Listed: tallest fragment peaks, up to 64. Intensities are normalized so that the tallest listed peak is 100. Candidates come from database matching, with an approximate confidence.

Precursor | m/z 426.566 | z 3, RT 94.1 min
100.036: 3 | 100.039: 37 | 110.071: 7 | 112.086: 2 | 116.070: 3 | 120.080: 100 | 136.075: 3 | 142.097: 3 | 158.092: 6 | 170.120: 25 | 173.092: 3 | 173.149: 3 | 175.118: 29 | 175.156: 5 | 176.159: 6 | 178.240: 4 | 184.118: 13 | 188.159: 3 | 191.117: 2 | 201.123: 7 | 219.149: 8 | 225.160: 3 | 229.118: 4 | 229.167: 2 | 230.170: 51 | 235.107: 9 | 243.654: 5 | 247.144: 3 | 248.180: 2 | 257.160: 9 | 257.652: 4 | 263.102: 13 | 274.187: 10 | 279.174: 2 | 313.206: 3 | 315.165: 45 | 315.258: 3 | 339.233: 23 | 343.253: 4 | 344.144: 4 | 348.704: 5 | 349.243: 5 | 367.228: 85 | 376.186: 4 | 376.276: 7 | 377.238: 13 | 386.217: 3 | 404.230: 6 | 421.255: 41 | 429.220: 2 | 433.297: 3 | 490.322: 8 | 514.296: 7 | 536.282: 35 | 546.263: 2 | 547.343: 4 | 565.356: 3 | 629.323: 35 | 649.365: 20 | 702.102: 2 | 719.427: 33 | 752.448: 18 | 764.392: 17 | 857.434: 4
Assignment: [TMT6plex]-HFDLDFVR
Reliability: 0.99
Alternatives: none
PTMs: a TMT 6/10/11-plex tag on the N-terminus | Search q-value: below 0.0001 | Source protein: N-acylethanolamine-hydrolyzing acid amidase (NAAA, A0ABI7X3X2) | Protein positions: 53-60 | Taxon: Felis catus
Matched peaks: y1 +R 175.118, y2 +V 274.187, y3 +F 421.255, y4 +D 536.282, y5 +L 649.365, y6 +D 764.392, b1 +[TMT6plex]-H 367.228, b1^2 184.118, b2 +F 514.296, b2^2 257.652, b3 +D 629.323, b3^2 315.165, b5 +LD 857.434, b5^2 429.220, y1-NH3 158.092, y2-NH3 257.160, y3-NH3 404.230, a1 339.233, internal DL-CO 201.123, internal FV-CO 219.149, internal DL 229.118, internal FD-CO 235.107, internal FV 247.144, internal FD 263.102, internal DLD 344.144, internal FDL 376.186, imm(H) 110.071, imm(R-NH3) 112.086, imm(F) 120.080, tag ion 230.170

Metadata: This one is from Felis catus. For digestion, trypsin was used. Spectrometer: Orbitrap Fusion Lumos.